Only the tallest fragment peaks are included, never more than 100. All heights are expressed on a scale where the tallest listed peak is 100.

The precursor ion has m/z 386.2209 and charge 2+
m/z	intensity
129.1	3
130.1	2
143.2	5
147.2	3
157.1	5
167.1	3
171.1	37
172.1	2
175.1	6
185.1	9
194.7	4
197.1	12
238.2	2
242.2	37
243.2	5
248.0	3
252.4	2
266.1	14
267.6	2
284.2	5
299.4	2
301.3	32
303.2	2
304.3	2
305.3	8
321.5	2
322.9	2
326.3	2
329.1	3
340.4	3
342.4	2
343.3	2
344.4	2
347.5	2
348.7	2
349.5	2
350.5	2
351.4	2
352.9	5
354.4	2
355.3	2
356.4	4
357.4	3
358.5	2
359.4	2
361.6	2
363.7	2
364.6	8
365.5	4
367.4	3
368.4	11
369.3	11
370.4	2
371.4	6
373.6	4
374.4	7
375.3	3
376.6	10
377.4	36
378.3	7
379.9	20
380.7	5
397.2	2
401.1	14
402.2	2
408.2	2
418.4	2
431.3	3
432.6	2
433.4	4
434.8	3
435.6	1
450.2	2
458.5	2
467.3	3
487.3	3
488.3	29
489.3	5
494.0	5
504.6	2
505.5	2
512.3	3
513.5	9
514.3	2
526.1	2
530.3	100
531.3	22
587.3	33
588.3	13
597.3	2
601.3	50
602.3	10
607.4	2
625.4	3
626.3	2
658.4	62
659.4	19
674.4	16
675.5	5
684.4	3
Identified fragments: 147.2: y1 +K, 305.3: y3 +GT, 530.3: y5 +PQ, 266.1: y5 2+, 601.3: y6 +A, 301.3: y6 2+, 658.4: y7 +G, 171.1: b2 +LG, 242.2: b3 +A, 467.3: b5 +PQ, 625.4: b7 +GT, 129.1: y1-H2O, 512.3: y5-H2O, 143.2: a2, 377.4: p-H2O 2+, 531.3: y5 iso1, 602.3: y6 iso1, 659.4: y7 iso1
Proposed peptide: LGAPQGTK
Conf.: secure
Modified residues: none | Elemental formula: C33H58N10O11 | Calculated monoisotopic mass: 770.4287 Da

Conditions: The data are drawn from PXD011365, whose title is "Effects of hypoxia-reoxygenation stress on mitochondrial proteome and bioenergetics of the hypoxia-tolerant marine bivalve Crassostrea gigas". Sample origin: Magallana gigas. Enzyme: trypsin. Low-resolution MS/MS; allow 0.5 m/z on fragment masses.